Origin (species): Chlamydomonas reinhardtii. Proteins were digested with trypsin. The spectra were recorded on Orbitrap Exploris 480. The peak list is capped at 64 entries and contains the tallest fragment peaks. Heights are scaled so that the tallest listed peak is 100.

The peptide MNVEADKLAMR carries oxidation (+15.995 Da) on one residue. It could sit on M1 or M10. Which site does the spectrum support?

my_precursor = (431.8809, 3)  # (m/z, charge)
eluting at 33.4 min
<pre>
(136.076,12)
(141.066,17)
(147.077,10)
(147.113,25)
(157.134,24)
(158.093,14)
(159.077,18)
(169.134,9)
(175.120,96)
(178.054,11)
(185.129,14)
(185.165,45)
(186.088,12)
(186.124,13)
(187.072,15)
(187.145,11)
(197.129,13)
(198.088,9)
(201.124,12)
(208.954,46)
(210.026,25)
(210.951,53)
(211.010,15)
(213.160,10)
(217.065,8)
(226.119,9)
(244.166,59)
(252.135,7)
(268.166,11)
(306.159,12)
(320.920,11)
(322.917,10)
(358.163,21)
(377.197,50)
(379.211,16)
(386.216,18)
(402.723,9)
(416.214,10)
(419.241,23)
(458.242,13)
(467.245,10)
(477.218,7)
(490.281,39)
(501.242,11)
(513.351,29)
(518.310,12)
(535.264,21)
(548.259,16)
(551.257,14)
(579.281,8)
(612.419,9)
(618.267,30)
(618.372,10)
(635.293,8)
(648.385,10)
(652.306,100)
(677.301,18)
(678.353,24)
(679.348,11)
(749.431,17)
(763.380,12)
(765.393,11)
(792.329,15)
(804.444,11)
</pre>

Modification at M1 explains y2 at 306.159, y3 at 377.197 and y4 at 490.281; modification at M10 does not. It sits on M1: M[Oxidation]NVEADKLAMR.

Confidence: confident
Fragment assignments: 175.120 y1, 306.159 y2, 377.197 y3, 490.281 y4, 618.372 y5, 804.444 y7, 402.723 y7^2, 467.245 y8^2, 158.093 y1-NH3, 458.242 y8-H2O^2, 198.088 b2-CH4SO, 551.257 b10-H2O^2